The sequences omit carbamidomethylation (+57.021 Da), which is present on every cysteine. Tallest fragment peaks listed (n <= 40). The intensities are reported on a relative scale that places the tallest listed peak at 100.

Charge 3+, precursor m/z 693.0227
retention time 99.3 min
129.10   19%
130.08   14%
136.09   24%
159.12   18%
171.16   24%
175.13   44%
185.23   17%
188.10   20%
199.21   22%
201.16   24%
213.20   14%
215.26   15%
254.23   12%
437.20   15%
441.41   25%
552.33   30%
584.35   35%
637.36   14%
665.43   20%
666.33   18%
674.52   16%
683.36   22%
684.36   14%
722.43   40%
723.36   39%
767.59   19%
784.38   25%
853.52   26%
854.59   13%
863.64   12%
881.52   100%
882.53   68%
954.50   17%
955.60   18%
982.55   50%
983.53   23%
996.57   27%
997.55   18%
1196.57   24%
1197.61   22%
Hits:
1) RPNALIGMEVDPTVFFDR (99%)
Modifications: none | Calculated monoisotopic mass: 2076.0462 Da | Error: +0.0 ppm | Share of listed intensity explained: 65% | Observed mass: 2076.046 Da
Ion assignments: 175.13 y1 +R | 437.20 y3 +FD | 584.35 y4 +F | 683.36 y5 +V | 784.38 y6 +T | 881.52 y7 +P | 441.41 y7++ | 996.57 y8 +D | 254.23 b2 +RP | 552.33 b5 +NAL | 665.43 b6 +I | 722.43 b7 +G | 853.52 b8 +M | 982.55 b9 +E | 1196.57 b11 +VD | 129.10 a1 | 854.59 b8 13C | 882.53 y7 13C | 983.53 b9 13C | 997.55 y8 13C | 1197.61 b11 13C

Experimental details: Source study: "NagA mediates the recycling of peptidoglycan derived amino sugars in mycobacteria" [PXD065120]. The biological material was derived from Mycolicibacterium smegmatis. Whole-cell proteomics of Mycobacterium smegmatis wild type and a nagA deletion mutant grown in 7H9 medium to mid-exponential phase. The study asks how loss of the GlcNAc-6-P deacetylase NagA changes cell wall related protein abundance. For digestion, trypsin was used. MS used: Orbitrap Fusion. The fragment scans are low resolution (about ±0.5 m/z).